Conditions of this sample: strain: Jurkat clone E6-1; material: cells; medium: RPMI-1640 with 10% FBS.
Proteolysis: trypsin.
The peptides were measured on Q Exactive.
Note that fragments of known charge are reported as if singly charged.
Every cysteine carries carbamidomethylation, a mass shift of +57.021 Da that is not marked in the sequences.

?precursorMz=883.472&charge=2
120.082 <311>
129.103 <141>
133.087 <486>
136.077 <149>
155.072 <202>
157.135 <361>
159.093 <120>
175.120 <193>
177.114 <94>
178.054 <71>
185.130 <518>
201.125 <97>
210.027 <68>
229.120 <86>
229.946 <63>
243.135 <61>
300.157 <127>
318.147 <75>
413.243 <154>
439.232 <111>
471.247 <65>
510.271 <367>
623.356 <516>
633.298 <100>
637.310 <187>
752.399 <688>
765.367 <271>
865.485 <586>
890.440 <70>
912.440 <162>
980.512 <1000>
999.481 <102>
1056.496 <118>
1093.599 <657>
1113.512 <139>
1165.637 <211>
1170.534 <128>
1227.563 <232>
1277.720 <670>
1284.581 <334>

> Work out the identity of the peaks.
{"Y immonium": 136.08, "internal-AL-CO": 157.14, "y1": 175.12, "internal-AL": 185.13, "internal-LD-CO": 201.13, "internal-LD": 229.12, "internal-IE": 243.14, "internal-ALD": 300.16, "internal-ALDI": 413.24, "y3": 439.23, "internal-LDIE": 471.25, "y4": 510.27, "y5": 623.36, "y6": 752.40, "y7": 865.49, "y8": 980.51, "y9": 1093.60}

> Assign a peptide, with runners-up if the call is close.
LNVKM[+15.9949]ALDIEIATYR [0.90]

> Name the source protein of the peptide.
Vimentin (VIM, P08670), residues 387 to 401; number of other genes with the same peptide: 1.